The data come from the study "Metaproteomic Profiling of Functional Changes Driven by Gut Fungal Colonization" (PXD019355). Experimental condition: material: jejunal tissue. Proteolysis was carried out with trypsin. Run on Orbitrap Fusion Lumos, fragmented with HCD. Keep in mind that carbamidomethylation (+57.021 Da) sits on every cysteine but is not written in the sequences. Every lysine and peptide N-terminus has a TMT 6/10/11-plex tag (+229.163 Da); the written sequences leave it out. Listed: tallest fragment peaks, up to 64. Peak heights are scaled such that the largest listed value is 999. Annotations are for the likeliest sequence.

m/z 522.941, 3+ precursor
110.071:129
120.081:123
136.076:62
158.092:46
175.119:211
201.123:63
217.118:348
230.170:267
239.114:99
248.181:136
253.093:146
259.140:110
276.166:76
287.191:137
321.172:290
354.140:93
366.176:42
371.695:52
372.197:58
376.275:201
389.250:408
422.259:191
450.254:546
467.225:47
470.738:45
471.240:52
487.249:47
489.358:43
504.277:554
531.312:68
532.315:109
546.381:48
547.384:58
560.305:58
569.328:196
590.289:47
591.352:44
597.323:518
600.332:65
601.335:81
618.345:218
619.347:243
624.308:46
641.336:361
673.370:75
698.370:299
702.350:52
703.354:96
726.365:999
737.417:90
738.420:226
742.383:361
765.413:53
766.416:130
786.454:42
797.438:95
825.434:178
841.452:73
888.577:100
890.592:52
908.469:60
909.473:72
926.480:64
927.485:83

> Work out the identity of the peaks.
175.119 is y1 +R, 276.166 is y2 +T, 389.250 is y3 +I, 504.277 is y4 +D, 641.336 is y5 +H, 321.172 is y5(2+), 742.383 is y6 +T, 371.695 is y6(2+), 841.452 is y7 +V, 287.191 is b1 +G, 450.254 is b2 +Y, 597.323 is b3 +F, 726.365 is b4 +E, 825.434 is b5 +V, 926.480 is b6 +T, 158.092 is y1-NH3, 259.140 is y2-NH3, 487.249 is y4-NH3, 624.308 is y5-NH3, 908.469 is b6-H2O, 422.259 is a2, 569.328 is a3, 698.370 is a4, 797.438 is a5, 201.123 is int(VT), 239.114 is int(TH), 253.093 is int(HD), 354.140 is int(THD), 366.176 is int(HDI), 467.225 is int(EVTH), 110.071 is imm H, 120.081 is imm F, 136.076 is imm Y, 230.170 is cleaved tag

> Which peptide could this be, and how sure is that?
GYFEVTHDITR
P(correct): 99%

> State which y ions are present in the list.
y1, y2, y3, y4, y5, y6 and y7.